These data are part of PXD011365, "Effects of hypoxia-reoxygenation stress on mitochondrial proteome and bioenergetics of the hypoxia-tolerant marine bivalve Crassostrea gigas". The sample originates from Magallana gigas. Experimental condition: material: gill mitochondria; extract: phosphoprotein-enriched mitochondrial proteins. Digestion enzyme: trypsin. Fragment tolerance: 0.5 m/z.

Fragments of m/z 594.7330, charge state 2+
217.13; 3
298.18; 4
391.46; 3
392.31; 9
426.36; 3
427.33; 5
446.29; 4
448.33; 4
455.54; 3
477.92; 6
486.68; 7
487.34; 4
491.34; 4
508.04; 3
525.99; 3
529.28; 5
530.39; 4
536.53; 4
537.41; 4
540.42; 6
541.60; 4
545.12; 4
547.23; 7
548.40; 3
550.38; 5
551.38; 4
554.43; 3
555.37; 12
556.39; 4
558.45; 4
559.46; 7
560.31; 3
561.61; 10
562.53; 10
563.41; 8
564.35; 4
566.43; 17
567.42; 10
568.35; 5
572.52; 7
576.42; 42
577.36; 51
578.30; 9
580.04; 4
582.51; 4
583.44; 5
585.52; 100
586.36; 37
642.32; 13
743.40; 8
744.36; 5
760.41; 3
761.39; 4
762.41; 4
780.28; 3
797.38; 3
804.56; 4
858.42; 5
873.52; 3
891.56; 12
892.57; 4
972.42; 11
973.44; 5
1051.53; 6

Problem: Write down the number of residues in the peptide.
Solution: Number of residues: 10.

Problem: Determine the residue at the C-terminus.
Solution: Arginine [R].

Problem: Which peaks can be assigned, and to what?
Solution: 217.13 b2; 392.31 y3; 446.29 b4; 529.28 b5-H2O; 547.23 b5; 548.40 b5+i; 555.37 y4; 556.39 y4+i; 585.52 prec-H2O^2; 642.32 y5; 743.40 y6; 744.36 y6+i; 780.28 b7-NH3; 797.38 b7; 858.42 y7; 972.42 y8; 973.44 y8+i

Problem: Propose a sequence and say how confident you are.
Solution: SENDTSYGC(+57.02)R
Reliability: 99%